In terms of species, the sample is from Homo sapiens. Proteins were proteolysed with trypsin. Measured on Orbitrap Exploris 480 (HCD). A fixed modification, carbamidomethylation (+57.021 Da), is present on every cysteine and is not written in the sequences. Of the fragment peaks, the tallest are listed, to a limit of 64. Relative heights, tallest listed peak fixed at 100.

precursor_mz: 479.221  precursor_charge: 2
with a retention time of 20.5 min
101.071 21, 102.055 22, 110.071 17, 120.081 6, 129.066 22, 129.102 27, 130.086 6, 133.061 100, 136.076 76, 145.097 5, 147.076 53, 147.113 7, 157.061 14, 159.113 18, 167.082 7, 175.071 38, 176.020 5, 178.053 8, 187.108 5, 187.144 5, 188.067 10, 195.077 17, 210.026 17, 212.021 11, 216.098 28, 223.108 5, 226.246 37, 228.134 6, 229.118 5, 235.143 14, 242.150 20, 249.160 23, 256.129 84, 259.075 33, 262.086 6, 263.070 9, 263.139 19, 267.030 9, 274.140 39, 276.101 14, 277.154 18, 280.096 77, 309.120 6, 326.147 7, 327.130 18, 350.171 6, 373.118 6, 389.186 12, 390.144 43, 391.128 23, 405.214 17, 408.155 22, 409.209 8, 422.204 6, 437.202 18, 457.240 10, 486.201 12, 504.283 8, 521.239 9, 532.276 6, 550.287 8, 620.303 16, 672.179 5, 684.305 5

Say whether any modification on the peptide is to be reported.
Yes - oxidation on M7.

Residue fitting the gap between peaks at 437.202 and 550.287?
The observed gap, 113.085, agrees with the residue mass of leucine or isoleucine (L/I), 113.084.

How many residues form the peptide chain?
Number of residues: 8.

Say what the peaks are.
133.061 is y1; 256.129 is b3-H2O; 280.096 is y2; 136.076 is imm Y; 147.076 is a2; 390.144 is y3-H2O; 274.140 is b3; 175.071 is b2; 216.098 is y2-CH4SO; 391.128 is y3-NH3; 249.160 is internal YL-CO; 408.155 is y3; 101.071 is imm Q; 242.150 is internal LQ; 263.139 is internal VY; 159.113 is internal SV-CO; 437.202 is b4; 277.154 is internal YL; 405.214 is internal YLQ; 620.303 is y5-CH4SO; 235.143 is internal VY-CO; 276.101 is internal QM[Oxidation]; 157.061 is b2-H2O; 389.186 is internal LQM[Oxidation]; 457.240 is y4-CH4SO; 521.239 is y4; 263.070 is y2-NH3; 409.209 is a4; 550.287 is b5; 504.283 is internal VYLQ; 262.086 is y2-H2O; 350.171 is internal SVY; 532.276 is b5-H2O; 187.108 is internal SV; 684.305 is y5

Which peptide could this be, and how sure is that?
SSVYLQM[Oxidation]N
Estimated probability: 0.99

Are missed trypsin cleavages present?
No site was missed.

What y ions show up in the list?
y1, y2, y3, y4 and y5.